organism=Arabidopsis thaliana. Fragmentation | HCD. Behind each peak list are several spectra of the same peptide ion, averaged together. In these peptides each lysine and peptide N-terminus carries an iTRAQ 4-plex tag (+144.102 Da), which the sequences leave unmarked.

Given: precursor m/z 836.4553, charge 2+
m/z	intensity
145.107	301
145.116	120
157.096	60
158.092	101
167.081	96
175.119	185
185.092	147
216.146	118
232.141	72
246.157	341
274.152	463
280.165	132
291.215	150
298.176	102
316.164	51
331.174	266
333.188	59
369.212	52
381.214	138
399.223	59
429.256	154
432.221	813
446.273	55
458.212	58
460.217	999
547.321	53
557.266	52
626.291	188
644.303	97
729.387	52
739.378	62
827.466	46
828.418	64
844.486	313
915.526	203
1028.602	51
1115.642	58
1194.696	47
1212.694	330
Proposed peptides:
#1 EGEPSIAPSLTLTGR (confident, 99%)
Modifications: only the fixed ones | Matched intensity: 87% | Species: Arabidopsis thaliana
Assignments:
145.107: whole tag
157.096: int. PS-CO
158.092: y1-NH3
167.081: int. PS-H2O
175.119: y1
185.092: int. PS
232.141: y2
246.157: a1
274.152: b1
280.165: int. PSI-H2O
298.176: int. PSI
316.164: y3-NH3
331.174: b2
333.188: y3
369.212: int. PSIA
399.223: int. PSLT
432.221: a3
446.273: y4
460.217: b3
547.321: y5
557.266: b4
626.291: b5-H2O
644.303: b5
739.378: b6-H2O
828.418: b7
844.486: y8
915.526: y9
1028.602: y10
1115.642: y11
1212.694: y12